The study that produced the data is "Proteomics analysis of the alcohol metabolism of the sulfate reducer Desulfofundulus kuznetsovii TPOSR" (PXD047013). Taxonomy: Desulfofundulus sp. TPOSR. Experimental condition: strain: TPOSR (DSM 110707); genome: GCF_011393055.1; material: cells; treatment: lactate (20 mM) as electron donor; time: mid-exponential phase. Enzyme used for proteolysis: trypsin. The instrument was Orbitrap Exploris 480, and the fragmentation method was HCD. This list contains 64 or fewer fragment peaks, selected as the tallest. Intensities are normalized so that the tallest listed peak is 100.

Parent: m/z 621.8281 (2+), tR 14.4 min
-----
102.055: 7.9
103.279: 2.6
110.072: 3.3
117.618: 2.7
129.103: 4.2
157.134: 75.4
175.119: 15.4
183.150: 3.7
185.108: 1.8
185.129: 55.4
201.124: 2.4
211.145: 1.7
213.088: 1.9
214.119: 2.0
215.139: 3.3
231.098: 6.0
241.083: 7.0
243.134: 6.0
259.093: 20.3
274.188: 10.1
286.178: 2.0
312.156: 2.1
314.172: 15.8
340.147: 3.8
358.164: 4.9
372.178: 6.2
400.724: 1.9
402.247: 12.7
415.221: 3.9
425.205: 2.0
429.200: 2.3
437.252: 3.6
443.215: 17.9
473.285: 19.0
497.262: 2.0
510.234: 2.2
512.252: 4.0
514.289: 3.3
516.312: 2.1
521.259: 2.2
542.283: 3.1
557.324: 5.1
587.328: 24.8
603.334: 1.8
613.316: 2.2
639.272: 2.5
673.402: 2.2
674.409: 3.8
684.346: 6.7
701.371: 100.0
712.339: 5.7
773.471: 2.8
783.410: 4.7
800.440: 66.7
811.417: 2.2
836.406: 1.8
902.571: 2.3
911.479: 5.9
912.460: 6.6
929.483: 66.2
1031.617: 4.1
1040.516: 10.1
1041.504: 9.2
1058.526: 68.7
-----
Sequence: ALEEVNNAQVR (confidence 99%)
Modifications: none | Chemical formula: C51H87N17O19 | Error: +4.2 ppm | Explained intensity: 89% | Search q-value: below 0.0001 | Measured neutral mass: 1241.642 Da | Order not fixed by the main ion series: A1-L2
Peak annotations: y(6) 701.37, a(2) 157.13, y(9) 1058.53, y(7) 800.44, y(8) 929.48, b(2) 185.13, y(5) 587.33, internal EE 259.09, y(4) 473.29, b(4) 443.22, b(3) 314.17, y(1) 175.12, y(3) 402.25, y(9)-H2O 1040.52, y(2) 274.19, y(9)-NH3 1041.50, imm(E) 102.06, internal EE-H2O 241.08, y(6)-NH3 684.35, y(8)-NH3 912.46, internal LEE 372.18, internal EE-CO 231.10, internal LE 243.13, y(8)-H2O 911.48, internal EEV 358.16, y(7)-NH3 783.41, a(4) 415.22, a(5) 514.29, internal LE-CO 215.14, b(5) 542.28, parent-NH3++ 613.32, b(4)-H2O 425.21, a(3) 286.18, internal VN 214.12, y(7)++ 400.72